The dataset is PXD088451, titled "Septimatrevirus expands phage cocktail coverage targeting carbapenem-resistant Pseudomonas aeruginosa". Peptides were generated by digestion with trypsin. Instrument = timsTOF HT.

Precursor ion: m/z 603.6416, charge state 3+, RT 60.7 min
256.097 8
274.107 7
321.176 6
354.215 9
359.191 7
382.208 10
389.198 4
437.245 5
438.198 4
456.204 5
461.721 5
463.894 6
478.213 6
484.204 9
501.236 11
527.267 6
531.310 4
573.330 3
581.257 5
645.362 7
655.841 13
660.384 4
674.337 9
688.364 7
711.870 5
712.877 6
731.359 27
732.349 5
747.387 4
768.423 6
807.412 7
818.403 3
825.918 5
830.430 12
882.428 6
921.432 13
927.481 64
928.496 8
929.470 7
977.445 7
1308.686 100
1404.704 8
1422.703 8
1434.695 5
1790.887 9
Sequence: ASDLNPGNLPVGFSQHR
Reliability: high
Mods: none
Calculated mass: 1807.8965 Da
Precursor error: +3.5 ppm
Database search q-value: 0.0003
Stretches of unproven order: A1-S2, P6-L9, S14-R17
Fragment annotation:
256.10: b3-H2O
274.11: b3
382.21: LNPG internal
484.20: b5-NH3
501.24: b5
527.27: y4
581.26: b6-NH3
674.34: y5
711.87: y13++
731.36: y6
825.92: y15++
830.43: y7
882.43: b9
927.48: y8
1308.69: y12
1404.70: y13-H2O
1422.70: y13